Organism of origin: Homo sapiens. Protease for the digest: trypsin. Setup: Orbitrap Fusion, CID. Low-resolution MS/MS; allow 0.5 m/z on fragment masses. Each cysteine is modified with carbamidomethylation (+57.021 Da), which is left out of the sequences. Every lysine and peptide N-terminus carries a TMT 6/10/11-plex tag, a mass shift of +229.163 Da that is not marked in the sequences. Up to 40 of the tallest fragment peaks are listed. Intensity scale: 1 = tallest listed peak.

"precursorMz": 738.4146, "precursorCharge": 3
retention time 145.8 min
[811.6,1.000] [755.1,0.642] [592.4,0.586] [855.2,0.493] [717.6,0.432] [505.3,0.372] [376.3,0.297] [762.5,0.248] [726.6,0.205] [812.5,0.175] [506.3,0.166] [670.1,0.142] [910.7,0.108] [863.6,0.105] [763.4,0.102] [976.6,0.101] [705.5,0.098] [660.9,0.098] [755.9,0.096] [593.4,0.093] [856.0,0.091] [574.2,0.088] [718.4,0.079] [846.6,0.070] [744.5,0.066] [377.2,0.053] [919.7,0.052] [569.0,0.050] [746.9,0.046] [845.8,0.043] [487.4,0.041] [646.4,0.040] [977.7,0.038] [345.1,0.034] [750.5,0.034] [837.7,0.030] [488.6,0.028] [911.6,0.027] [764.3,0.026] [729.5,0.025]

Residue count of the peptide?
15 amino acid residues.

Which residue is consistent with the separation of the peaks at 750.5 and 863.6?
Difference 113.1, in line with leucine or isoleucine (L/I) (residue mass 113.1).

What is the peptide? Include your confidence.
YLPFILCDSLGLSEK 99%

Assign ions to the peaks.
376.3 → y1
505.3 → y2
592.4 → y3
705.5 → y4
762.5 → y5
750.5 → b4
863.6 → b5
976.6 → b6
569.0 → b7^2
670.1 → b9^2
726.6 → b10^2
755.1 → b11^2
811.6 → b12^2
855.2 → b13^2
919.7 → b14^2
487.4 → y2-18
744.5 → y5-18
660.9 → b9-18^2
717.6 → b10-18^2
910.7 → b14-18^2
377.2 → y1 M+1
593.4 → y3 M+1
763.4 → y5 M+1
977.7 → b6 M+1